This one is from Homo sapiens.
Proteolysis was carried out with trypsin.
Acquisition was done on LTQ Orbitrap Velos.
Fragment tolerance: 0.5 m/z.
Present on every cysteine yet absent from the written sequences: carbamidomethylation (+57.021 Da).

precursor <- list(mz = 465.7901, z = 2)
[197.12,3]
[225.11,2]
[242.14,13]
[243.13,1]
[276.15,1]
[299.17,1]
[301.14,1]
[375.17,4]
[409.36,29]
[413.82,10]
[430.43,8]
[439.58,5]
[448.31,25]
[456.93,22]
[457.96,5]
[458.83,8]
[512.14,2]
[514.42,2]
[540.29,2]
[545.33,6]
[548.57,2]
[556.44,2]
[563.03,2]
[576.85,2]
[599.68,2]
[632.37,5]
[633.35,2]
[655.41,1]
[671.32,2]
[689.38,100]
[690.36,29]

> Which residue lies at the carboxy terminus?
Residue: arginine (R).

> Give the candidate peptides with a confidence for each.
- KLGSAVVTR, confident

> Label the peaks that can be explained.
b2 242.14; y2 276.15; y3 375.17; precursor-H2O²⁺ 456.93; y5 545.33; b6 556.44; y6 632.37; y6+i 633.35; b7 655.41; y7-H2O 671.32; y7 689.38; y7+i 690.36

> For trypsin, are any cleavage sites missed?
Cleavage did not occur after K1; the total is 1.

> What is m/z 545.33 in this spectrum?
The peak at m/z 545.33 is y5: the last 5 residues (AVVTR), charge 1+.